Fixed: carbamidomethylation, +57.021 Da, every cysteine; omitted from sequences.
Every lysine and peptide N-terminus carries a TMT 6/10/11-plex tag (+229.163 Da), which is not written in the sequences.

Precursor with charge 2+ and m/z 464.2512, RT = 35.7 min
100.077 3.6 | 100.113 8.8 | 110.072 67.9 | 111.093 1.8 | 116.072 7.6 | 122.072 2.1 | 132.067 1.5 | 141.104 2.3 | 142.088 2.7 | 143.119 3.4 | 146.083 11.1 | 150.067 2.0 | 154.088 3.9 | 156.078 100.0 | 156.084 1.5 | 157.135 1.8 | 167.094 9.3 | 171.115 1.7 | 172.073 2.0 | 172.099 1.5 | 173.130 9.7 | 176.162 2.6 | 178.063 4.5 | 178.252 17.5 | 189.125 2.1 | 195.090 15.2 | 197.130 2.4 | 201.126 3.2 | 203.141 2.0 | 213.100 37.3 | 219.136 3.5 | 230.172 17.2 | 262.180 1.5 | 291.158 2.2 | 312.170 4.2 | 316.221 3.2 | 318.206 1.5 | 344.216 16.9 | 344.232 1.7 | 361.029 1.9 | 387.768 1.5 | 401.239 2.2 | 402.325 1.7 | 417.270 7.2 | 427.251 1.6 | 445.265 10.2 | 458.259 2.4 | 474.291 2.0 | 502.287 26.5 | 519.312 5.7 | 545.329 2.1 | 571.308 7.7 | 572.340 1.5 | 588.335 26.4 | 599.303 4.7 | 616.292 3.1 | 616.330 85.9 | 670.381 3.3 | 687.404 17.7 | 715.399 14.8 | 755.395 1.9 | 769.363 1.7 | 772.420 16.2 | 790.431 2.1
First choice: NTGNVGH
Posterior probability: 98%
Chemical formula: C35[13C]4H63N12[15N]O13
Monoisotopic mass: 926.4773 Da
Error: +11.4 ppm
Explained intensity: 75%
Source protein: Methyl-accepting chemotaxis sensory transducer (Dhaf_0686, B8FVW4)
Location: 188-194
Organism: Desulfitobacterium hafniense
Precursor neutral mass: 926.488 Da
Termini: one end was not made by the enzyme
Annotated peaks: y1 (156.08), y2 (213.10), y3 (312.17), b1 (344.22), b2 (445.27), b3 (502.29), b4 (616.33), b5 (715.40), b6 (772.42), y2-H2O (195.09), b2-H2O (427.25), b4-NH3 (599.30), b6-NH3 (755.40), a1 (316.22), a2 (417.27), a3 (474.29), a4 (588.34), a5 (687.40), GN internal (172.07), imm. H (110.07), whole tag (230.17)

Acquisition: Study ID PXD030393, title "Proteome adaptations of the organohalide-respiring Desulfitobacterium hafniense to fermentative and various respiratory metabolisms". The sample material stems from Desulfitobacterium hafniense DCB-2. Sample details: strain: DCB-2; material: cells; extract: OFF-Gel peptide fraction; fraction: 10. Proteins were digested with trypsin. Fragmentation by HCD; spectra measured on Orbitrap Fusion Lumos.